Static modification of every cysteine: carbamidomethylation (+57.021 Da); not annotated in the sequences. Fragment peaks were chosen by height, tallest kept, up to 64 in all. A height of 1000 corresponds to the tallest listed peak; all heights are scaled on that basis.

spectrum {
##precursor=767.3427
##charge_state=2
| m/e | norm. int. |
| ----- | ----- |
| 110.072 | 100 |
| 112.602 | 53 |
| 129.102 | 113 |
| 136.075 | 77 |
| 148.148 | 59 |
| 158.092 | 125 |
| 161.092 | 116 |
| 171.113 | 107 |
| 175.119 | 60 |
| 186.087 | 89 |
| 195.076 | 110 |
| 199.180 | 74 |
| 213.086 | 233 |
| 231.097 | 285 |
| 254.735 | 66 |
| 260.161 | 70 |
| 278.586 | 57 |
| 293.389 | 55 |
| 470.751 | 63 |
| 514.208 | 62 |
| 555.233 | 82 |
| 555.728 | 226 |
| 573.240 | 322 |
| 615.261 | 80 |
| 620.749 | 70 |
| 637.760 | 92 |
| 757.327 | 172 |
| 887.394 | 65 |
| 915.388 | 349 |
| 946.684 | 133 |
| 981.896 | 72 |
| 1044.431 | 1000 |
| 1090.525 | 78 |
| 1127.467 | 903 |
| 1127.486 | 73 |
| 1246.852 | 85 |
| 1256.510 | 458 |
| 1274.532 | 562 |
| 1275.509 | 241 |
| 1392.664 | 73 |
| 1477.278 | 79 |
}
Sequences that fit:
- NANDRADSAETEVAA - 99%
Elemental formula: C59H96N20O28
Explained intensity: 70%
Protein: Tropomyosin (NEMVEDRAFT_v1g237239, Q6S5G5)
Location: 31-45
Organism: Nematostella vectensis
Residues the ladder does not order: N1-A2, N3-D7, S8-A9
Fragment assignments: 158.092 (a2), 161.092 (y2), 171.113 (int VA), 186.087 (b2), 213.086 (int ET-H2O), 231.097 (int ET), 260.161 (y3), 514.208 (b10-NH3(2+)), 573.240 (b11(2+)), 637.760 (b12(2+)), 757.327 (b7), 887.394 (a9), 915.388 (b9), 1044.431 (b10), 1127.467 (b11-H2O), 1256.510 (b12-H2O), 1274.532 (b12)

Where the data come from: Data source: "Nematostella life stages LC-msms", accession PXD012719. The sample material stems from Nematostella vectensis. Proteolysis was carried out with trypsin. What were the spectra measured on? Q Exactive. Where isotope peaks gave a fragment's charge, it was converted to its singly charged m/z.